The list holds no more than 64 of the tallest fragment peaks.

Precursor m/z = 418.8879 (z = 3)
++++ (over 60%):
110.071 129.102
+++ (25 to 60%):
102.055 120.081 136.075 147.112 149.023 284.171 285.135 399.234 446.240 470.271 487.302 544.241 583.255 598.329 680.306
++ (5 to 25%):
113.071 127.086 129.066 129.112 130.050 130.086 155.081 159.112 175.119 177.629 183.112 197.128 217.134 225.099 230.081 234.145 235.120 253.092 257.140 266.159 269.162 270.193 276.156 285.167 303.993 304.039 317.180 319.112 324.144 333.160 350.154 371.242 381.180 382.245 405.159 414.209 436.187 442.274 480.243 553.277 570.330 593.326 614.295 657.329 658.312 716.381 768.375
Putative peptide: RIEAQIYM[+15.9949]SK
Confidence: confident
PTMs: oxidation on M8 | Calculated mass: 1253.6438 Da | Error: -1.5 ppm | Backbone bonds with an ion: 8 of 9 | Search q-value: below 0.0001 | Protein: Protein translocase subunit SecY (secY, A0AAI8MMW8) | Position in protein: 398-407 | Neutral mass: 1253.642 Da | Residues whose order the peaks leave open: R1-I2
Fragment ions: 102.055 imm(E), 127.086 b2-NH3++, 129.102 y1-H2O+, 129.112 a1+, 130.086 y1-NH3+, 136.075 imm(Y), 147.112 y1+, 234.145 y2+, 270.193 b2+, 317.180 y3-CH4SO+, 371.242 a3+, 381.180 y3+, 399.234 b3+, 442.274 a4+, 470.271 b4+, 480.243 y4-CH4SO+, 544.241 y4+, 593.326 y5-CH4SO+, 598.329 b5+, 657.329 y5+

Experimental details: Taxonomy: Helicobacter cinaedi CCUG 18818 = ATCC BAA-847. Sample conditions: strain: ATCC BAA-847. Cleavage enzyme: trypsin. Recorded on Q Exactive HF.